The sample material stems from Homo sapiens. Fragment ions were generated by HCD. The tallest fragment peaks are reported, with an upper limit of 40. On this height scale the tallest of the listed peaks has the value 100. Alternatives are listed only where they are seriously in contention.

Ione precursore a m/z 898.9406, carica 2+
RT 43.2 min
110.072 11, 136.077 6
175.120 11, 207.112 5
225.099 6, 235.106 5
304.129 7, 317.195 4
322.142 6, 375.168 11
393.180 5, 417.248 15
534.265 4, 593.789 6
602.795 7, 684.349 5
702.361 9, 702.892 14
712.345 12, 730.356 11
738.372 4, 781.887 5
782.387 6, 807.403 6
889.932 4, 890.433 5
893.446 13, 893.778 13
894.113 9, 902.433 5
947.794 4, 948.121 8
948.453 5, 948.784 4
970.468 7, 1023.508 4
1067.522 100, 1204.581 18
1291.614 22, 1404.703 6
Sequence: AYSALSHPYFQDLER
Match confidence: 0.99
Formula: C82H117N21O25; Theoretical neutral mass: 1795.8529 Da; Intensity explained: 78%; Taxon: Homo sapiens
Annotated peaks:
110.072 11 imm H, 136.077 6 imm Y
175.120 11 y1, 207.112 5 a2
225.099 6 int(SH), 235.106 5 b2
304.129 7 b3-H2O, 317.195 4 ?
322.142 6 b3, 375.168 11 b4-H2O
393.180 5 b4, 417.248 15 y3
534.265 4 y8²⁺, 593.789 6 y9-H2O²⁺
602.795 7 y9²⁺, 684.349 5 ?
702.361 9 a7, 702.892 14 ?
712.345 12 b7-H2O, 730.356 11 b7
738.372 4 y12²⁺, 781.887 5 y13²⁺
782.387 6 y13²⁺ iso1, 807.403 6 y6
889.932 4 parent-H2O²⁺, 890.433 5 parent-NH3²⁺
893.446 13 ?, 893.778 13 ?
894.113 9 ?, 902.433 5 ?
947.794 4 ?, 948.121 8 ?
948.453 5 ?, 948.784 4 ?
970.468 7 y7, 1023.508 4 ?
1067.522 100 y8, 1204.581 18 y9
1291.614 22 y10, 1404.703 6 y11